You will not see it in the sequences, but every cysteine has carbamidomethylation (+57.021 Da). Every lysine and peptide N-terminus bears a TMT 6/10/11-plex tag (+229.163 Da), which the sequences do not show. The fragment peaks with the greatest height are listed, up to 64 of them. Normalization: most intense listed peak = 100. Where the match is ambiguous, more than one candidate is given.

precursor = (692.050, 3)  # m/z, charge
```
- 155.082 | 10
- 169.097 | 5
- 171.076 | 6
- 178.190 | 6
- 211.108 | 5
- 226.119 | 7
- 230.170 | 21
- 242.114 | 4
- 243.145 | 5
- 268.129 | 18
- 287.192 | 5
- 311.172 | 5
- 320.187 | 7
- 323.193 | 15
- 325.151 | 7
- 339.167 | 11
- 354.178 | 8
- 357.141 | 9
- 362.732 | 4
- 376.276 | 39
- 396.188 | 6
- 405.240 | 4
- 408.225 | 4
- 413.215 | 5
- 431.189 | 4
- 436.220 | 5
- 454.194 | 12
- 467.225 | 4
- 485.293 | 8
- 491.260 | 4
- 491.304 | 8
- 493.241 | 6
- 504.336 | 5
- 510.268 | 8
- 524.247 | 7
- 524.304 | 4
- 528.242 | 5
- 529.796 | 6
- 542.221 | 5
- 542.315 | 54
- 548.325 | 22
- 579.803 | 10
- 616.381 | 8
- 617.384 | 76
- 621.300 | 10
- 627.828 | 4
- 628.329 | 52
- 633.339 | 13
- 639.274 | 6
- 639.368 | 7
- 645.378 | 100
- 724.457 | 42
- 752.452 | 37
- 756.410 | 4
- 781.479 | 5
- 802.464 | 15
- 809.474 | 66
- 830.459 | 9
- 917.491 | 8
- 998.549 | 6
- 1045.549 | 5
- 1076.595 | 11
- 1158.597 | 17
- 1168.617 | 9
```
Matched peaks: 376.276 [y_1], 491.304 [y_2], 548.325 [y_3], 645.378 [y_4], 323.193 [y_4 2+], 830.459 [y_6], 998.549 [y_8], 1168.617 [y_10], 633.339 [y_11 2+], 287.192 [b_1], 485.293 [b_3], 542.315 [b_4], 639.368 [b_5], 752.452 [b_6], 809.474 [b_7], 1076.595 [b_10], 756.410 [y_5-NH3], 491.260 [y_8-NH3 2+], 524.304 [b_4-H2O], 724.457 [a_6], 781.479 [a_7], 155.082 [internal GP], 169.097 [internal PA], 171.076 [internal P[Oxidation]G], 211.108 [internal PP[Oxidation]], 226.119 [internal QP], 268.129 [internal GPP[Oxidation]], 325.151 [internal GPP[Oxidation]G], 339.167 [internal P[Oxidation]GPA], 354.178 [internal PAGQ], 396.188 [internal P[Oxidation]GPAG], 436.220 [internal PP[Oxidation]GPA], 493.241 [internal PP[Oxidation]GPAG], 524.247 [internal P[Oxidation]GPAGQ], 230.170 [cleaved tag]
Matches: {"GPTGPIGPP[Oxidation]GPAGQPGDK": "likely, 70%"}
Measured neutral mass: 2073.128 Da

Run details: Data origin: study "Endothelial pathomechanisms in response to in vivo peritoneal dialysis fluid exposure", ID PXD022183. The material is from Homo sapiens. Enzyme used for proteolysis: trypsin. Data were collected with HCD fragmentation on Q Exactive.